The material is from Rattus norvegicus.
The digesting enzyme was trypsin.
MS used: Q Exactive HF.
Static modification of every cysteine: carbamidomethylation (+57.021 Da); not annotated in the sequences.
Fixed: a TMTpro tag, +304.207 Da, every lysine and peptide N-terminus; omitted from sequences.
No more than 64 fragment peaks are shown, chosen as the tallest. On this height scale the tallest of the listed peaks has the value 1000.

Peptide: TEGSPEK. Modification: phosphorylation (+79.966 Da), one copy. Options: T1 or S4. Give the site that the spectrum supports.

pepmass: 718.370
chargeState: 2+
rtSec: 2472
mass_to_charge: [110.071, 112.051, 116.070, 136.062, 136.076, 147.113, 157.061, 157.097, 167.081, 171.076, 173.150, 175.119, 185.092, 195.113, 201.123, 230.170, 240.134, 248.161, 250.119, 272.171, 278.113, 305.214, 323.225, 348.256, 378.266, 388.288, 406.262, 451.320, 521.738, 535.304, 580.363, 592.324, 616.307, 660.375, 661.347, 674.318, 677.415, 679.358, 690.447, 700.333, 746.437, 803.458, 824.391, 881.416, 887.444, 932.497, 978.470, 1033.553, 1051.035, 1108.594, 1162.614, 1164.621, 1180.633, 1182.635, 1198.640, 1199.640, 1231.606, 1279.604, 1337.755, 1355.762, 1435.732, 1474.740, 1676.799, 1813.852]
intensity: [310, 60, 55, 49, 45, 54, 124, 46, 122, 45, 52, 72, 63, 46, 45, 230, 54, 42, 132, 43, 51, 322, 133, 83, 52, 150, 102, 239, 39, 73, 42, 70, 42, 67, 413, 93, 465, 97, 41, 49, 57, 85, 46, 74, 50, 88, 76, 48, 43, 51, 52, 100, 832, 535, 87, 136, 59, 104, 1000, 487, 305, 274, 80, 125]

Checked against b1+ at 406.262, b2+ at 535.304 and b3+ at 592.324: S4 fits, no fit for T1. Position of the modification: S4. Written out: TEGS(+79.97)PEK.

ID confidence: secure, 99%
Ions assigned: 305.214: tag ion | 378.266: a1+ | 406.262: b1+ | 451.320: y1+ | 535.304: b2+ | 580.363: y2+ | 592.324: b3+ | 661.347: b4-H3PO4+ | 677.415: y3+ | 746.437: y4-H3PO4+ | 803.458: y5-H3PO4+ | 887.444: b6-H3PO4+ | 932.497: y6-H3PO4+ | 1435.732: precursor+